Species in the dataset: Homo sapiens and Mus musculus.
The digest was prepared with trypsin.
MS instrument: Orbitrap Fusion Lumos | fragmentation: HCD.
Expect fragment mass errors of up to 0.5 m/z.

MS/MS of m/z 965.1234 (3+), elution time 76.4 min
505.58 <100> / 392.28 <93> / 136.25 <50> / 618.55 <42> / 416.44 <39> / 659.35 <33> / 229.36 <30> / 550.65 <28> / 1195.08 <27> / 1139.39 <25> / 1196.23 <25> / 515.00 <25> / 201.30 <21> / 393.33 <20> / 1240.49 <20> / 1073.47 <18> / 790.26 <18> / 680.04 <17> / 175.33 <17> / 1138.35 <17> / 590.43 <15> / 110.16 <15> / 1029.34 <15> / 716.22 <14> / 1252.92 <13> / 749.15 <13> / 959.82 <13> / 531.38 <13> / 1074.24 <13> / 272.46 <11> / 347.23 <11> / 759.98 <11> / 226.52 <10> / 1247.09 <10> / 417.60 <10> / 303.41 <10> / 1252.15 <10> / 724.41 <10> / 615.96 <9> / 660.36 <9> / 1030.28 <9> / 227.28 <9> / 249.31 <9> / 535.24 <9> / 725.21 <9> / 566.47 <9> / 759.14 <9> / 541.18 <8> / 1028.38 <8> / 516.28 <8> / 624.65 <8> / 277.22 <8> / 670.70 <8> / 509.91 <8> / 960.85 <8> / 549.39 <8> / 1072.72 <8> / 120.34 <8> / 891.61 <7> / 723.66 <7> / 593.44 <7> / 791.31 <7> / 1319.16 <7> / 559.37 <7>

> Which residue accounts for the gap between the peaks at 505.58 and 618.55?
The gap equals 112.97 and corresponds to leucine or isoleucine (L/I), which has a residue mass of 113.08.

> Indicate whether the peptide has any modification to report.
No, nothing to report.

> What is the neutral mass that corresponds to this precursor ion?
2892.348 Da, calculated as (m/z − 1.00728) × 3.

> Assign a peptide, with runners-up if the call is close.
- DLYILMSHTSGSAAEAFAHTMQDLQR (prob. 99%)

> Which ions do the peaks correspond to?
y1	175.33
y2	303.41
y3	416.44
y4	531.38
y5	659.35
y7	891.61
y8^2+	515.00
y9^2+	550.65
y15^3+	559.37
y20^2+	1073.47
y22^2+	1195.08
b2	229.36
b3	392.28
b4	505.58
b5	618.55
b13-18^2+	680.04
a2	201.30
imm. H	110.16
imm. F	120.34
imm. Y	136.25
b3 isotope	393.33
y3 isotope	417.60
y5 isotope	660.36

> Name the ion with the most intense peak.
What appears at m/z 505.58 is b4, namely the first 4 residues (DLYI), charge 1+.

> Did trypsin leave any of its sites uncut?
None were missed.

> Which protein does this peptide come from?
Retinol-binding protein 3 (RBP3, P10745, Homo sapiens), residues 839 to 864; it is shared, with other genes numbering 1.

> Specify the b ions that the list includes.
b2, b3, b4 and b5.